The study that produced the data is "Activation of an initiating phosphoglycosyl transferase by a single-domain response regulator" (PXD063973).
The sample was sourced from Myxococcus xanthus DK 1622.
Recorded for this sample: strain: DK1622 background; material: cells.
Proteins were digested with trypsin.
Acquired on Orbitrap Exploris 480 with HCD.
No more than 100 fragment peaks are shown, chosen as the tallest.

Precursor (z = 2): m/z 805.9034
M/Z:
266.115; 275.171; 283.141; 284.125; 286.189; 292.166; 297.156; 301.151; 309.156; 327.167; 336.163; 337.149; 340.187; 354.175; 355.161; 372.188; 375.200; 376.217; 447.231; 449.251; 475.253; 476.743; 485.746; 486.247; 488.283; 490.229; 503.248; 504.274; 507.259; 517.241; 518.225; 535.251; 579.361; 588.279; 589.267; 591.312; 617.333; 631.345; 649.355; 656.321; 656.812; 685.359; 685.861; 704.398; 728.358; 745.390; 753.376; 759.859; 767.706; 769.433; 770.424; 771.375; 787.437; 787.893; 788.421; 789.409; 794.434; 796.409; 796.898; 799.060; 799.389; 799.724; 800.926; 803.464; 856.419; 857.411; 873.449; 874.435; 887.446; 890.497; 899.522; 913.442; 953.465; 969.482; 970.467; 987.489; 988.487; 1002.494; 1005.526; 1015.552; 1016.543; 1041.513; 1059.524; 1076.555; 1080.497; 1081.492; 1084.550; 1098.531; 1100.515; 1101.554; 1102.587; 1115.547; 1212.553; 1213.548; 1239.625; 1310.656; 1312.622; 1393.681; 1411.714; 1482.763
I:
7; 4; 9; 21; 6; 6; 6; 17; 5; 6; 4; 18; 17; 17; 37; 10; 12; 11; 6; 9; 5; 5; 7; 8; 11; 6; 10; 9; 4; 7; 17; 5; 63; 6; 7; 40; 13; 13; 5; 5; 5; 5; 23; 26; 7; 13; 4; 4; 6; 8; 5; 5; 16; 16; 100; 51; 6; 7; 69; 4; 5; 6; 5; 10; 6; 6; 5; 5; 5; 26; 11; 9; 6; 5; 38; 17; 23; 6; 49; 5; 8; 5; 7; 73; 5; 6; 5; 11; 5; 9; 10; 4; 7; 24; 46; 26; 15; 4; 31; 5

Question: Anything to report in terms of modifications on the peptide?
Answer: Nope.

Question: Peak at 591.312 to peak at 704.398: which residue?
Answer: gap=113.086; residue=leucine or isoleucine (L/I); residue mass=113.084

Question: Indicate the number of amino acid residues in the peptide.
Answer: It contains 15 residues.

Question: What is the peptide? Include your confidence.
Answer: QATAYADSVISQTQK
Match probability: 99%

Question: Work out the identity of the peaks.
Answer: 275.17 is y2; 283.14 is b3-H2O; 284.13 is b3-NH3; 301.15 is b3; 354.18 is b4-H2O; 355.16 is b4-NH3; 372.19 is b4; 376.22 is y3; 504.27 is y4; 507.26 is a5; 517.24 is b5-H2O; 518.23 is b5-NH3; 535.25 is b5; 588.28 is b6-H2O; 589.27 is b6-NH3; 591.31 is y5; 704.40 is y6; 796.90 is precursor-H2O^2+; 803.46 is y7; 890.50 is y8; 988.49 is y9-NH3; 1002.49 is b10-H2O; 1005.53 is y9; 1059.52 is y10-NH3; 1076.56 is y10; 1239.63 is y11; 1310.66 is y12; 1393.68 is y13-H2O; 1411.71 is y13; 1482.76 is y14